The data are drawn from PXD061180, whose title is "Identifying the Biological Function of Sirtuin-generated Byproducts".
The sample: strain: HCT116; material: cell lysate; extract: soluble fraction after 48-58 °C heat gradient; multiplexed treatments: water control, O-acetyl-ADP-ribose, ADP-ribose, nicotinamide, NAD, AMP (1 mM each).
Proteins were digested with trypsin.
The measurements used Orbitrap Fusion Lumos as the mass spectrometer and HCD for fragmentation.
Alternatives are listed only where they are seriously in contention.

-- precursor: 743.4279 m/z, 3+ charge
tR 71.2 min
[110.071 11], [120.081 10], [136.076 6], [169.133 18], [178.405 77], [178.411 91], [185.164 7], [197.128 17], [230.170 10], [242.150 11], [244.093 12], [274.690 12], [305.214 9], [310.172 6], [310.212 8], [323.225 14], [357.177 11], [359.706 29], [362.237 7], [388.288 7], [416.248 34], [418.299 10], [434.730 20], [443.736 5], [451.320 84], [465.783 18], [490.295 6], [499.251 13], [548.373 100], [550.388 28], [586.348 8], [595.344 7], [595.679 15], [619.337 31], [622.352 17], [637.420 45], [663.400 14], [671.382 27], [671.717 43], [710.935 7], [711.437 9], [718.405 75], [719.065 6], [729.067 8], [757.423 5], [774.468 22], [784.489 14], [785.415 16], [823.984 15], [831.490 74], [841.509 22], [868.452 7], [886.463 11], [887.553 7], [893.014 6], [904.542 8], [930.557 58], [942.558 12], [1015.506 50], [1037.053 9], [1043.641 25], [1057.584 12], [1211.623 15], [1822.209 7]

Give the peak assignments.
451.320 (y1 +K(tmtpro)), 550.388 (y2 +V), 637.420 (y3 +S), 784.489 (y4 +F), 841.509 (y5 +G), 942.558 (y6 +T), 1057.584 (y7 +D), 362.237 (b1 +(tmtpro)-G), 490.295 (b2 +Q), 619.337 (b3 +E), 718.405 (b4 +V), 831.490 (b5 +I), 930.557 (b6 +V), 1043.641 (b7 +I), 310.212 (y3-H2O^2), 357.177 (int. QEV), 120.081 (Imm-F), 305.214 (tag ion)

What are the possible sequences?
(tmtpro)-GQEVIVIQDTGFSVK(tmtpro) [99%]

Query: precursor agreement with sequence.
Theoretical m/z = 743.4309, thus error = -4.1 ppm.